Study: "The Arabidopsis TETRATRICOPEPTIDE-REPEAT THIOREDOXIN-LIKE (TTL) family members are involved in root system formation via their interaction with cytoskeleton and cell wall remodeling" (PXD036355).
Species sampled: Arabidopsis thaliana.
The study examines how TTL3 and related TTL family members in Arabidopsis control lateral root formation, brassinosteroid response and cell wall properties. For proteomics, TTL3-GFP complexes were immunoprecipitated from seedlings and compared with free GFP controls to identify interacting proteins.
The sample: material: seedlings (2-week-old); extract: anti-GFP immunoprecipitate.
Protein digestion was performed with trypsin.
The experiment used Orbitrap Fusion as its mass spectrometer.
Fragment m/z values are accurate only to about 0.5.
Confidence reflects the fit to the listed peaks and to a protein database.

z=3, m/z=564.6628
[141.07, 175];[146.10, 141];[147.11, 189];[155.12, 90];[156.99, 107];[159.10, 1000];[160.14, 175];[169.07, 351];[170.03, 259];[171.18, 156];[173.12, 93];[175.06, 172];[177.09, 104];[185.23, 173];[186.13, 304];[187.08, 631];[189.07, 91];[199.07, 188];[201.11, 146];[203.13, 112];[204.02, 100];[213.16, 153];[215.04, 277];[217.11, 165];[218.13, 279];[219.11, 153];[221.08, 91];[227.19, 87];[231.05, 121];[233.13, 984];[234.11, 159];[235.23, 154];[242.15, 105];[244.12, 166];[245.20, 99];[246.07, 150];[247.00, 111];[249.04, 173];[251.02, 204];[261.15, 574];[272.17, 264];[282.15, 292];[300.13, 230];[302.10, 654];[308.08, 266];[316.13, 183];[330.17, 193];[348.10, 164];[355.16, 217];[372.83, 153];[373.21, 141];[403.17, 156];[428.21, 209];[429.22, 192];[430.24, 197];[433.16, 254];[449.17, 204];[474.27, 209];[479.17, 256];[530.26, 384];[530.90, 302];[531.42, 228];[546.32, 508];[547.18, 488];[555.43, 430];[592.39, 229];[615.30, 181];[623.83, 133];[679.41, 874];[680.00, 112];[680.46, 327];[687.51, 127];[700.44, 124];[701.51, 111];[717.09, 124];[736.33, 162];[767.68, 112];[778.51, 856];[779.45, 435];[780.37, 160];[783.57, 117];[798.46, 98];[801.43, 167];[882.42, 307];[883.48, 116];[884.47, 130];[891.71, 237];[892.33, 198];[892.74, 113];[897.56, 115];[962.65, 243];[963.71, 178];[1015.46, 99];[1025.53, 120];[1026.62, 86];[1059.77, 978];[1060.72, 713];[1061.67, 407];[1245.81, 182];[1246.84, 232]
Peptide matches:
* IFSVDAPAIVSLK[+57.0215]FK, 40%
* IFSVDAPAIVSLKFK[+57.0215], 35%
* none of these, 25%
Localization is not certain.
Interpreted peaks, assuming the first:
147.11: y1
233.13: a2
261.15: b2
330.17: b3-H2O
479.17: y3
530.26: y9(2+)
592.39: y4
679.41: y5
778.51: y6
779.45: y6 13C
801.43: b8
891.71: y7
962.65: y8
963.71: y8 13C
1059.77: y9
1060.72: y9 13C
1245.81: y11